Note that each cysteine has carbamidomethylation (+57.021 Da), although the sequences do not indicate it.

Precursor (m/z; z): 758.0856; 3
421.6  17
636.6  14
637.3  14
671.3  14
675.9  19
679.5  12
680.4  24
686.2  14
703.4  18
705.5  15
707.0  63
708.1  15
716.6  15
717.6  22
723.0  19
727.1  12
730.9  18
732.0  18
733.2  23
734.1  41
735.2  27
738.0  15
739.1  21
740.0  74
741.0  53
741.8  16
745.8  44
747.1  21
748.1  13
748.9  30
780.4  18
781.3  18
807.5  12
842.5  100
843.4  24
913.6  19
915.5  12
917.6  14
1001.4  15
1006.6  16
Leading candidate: IFISELLVDELSAPSQEIIR (90%)
Molecular formula: C103H170N24O33; Calculated monoisotopic mass: 2271.2362 Da; Matched intensity: 30%; Cleavages seen: 5 of 19; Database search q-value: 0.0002; Observed mass: 2271.235 Da
Peak annotations:
421.6  17 = ?
636.6  14 = ?
637.3  14 = ?
671.3  14 = ?
675.9  19 = ?
679.5  12 = y12^2
680.4  24 = b12^2
686.2  14 = ?
703.4  18 = b6
705.5  15 = ?
707.0  63 = b13-18^2
708.1  15 = ?
716.6  15 = ?
717.6  22 = ?
723.0  19 = ?
727.1  12 = ?
730.9  18 = ?
732.0  18 = ?
733.2  23 = ?
734.1  41 = ?
735.2  27 = ?
738.0  15 = ?
739.1  21 = ?
740.0  74 = ?
741.0  53 = ?
741.8  16 = ?
745.8  44 = ?
747.1  21 = ?
748.1  13 = ?
748.9  30 = ?
780.4  18 = ?
781.3  18 = ?
807.5  12 = ?
842.5  100 = y7
843.4  24 = y7 13C
913.6  19 = y8
915.5  12 = b8
917.6  14 = ?
1001.4  15 = ?
1006.6  16 = y18^2

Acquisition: The enzyme used for digestion was trypsin. The data were collected using CID fragmentation. Fragment masses are of low resolution, good to about 0.5 m/z.